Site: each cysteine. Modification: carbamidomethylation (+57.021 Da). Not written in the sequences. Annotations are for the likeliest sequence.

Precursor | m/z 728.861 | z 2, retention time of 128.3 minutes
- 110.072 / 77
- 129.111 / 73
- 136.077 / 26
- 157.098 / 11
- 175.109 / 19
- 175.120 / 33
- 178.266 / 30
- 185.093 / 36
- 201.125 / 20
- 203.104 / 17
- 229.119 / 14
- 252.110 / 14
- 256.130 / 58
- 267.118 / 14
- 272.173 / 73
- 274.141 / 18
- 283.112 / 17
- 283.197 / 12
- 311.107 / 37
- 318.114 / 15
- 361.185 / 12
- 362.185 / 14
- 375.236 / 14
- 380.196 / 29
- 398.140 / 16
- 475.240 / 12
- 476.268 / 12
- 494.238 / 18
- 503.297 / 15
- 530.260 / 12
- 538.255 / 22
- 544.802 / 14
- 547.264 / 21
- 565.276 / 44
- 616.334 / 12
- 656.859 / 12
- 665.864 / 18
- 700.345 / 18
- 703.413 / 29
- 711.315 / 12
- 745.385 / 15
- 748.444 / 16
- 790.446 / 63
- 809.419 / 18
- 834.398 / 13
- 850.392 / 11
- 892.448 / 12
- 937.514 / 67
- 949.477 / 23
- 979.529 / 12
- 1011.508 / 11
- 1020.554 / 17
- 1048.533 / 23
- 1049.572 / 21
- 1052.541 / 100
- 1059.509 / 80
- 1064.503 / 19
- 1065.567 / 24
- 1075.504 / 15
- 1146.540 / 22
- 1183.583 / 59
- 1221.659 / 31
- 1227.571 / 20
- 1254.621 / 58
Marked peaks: 175.120: y1 +R, 375.236: y3 +SL, 503.297: y4 +Q, 703.413: y6 +SI, 790.446: y7 +S, 937.514: y8 +F, 1052.541: y9 +D, 1183.583: y10 +M, 1254.621: y11 +A, 203.104: b2 +TT, 274.141: b3 +A, 185.093: b2-H2O, 256.130: b3-H2O, 175.109: a2, 318.114: int(AMD)
Assignment: TTAMDFSSIQSLR
Confidence: firm
Chemical formula: C61H101N17O22S | Calculated monoisotopic mass: 1455.7028 Da | Taxon: Rhizobium etli | Order not fixed by the main ion series: S8-I9, S11-L12

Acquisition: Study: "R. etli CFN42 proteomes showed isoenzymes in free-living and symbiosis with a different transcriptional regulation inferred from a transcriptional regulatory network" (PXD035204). Sample: Rhizobium etli CFN 42. Sample details: strain: CFN42; material: bacteroids from root nodules; setting: symbiosis with Phaseolus vulgaris; time: 18 days post-inoculation. Peptides were produced with trypsin as the protease. Acquired on LTQ with HCD.